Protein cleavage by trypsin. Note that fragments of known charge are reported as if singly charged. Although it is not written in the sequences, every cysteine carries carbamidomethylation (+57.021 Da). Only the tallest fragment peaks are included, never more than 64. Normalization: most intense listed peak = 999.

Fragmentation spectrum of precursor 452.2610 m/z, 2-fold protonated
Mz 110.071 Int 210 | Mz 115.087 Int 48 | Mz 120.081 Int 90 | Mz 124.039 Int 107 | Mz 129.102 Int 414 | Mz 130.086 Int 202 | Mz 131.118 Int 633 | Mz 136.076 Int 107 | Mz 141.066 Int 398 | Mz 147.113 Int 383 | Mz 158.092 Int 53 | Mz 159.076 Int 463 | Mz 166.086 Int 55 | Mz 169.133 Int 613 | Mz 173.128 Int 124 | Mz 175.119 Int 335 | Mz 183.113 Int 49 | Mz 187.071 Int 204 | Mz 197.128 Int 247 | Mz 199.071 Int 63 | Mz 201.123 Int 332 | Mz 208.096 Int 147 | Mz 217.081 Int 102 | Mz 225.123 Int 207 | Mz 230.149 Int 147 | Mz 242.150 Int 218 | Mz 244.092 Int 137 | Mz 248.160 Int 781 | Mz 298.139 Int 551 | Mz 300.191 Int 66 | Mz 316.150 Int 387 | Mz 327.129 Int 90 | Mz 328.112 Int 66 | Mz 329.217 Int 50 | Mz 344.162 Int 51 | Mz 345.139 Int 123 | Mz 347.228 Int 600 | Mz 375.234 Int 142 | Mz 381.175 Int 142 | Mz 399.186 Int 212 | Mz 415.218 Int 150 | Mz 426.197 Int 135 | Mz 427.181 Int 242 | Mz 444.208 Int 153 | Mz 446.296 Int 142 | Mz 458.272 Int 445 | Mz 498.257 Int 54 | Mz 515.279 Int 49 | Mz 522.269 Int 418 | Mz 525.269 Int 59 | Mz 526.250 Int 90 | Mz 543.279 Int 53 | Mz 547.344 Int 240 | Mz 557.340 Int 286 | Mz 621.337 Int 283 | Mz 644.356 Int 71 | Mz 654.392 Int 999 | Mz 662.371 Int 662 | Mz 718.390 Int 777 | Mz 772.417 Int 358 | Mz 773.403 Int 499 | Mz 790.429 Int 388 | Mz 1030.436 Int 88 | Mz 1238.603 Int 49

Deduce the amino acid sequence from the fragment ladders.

The neutral mass calculated from the precursor m/z 452.2610 and charge 2+ is 902.507 Da.

y ladder, read from the C-terminal end, beginning with water plus a proton (19.018):
y1 147.113: +128.095 = K
y2 248.160: +101.047 = T
y3 347.228: +99.068 = V
y4 446.296: +99.068 = V
y5 547.344: +101.048 = T
y6 662.371: +115.027 = D
y7 790.429: +128.058 = Q
Beyond the last y ion, up to the whole peptide (MH+): 113.09 = L/I

Peptide match IQDTVVTK; calc. mass 902.507 Da. Caveat: nothing in these steps tells L from I.

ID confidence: 99%
Assignments: 147.113 (y1), 248.160 (y2), 347.228 (y3), 446.296 (y4), 547.344 (y5), 662.371 (y6), 790.429 (y7), 242.150 (b2), 129.102 (y1-H2O), 130.086 (y1-NH3), 230.149 (y2-H2O), 329.217 (y3-H2O), 644.356 (y6-H2O), 772.417 (y7-H2O), 773.403 (y7-NH3), 225.123 (b2-NH3), 298.139 (DTV-H2O internal), 300.191 (TVV internal), 316.150 (DTV internal), 327.129 (QDT-H2O internal), 345.139 (QDT internal), 415.218 (DTVV internal), 444.208 (QDTV internal)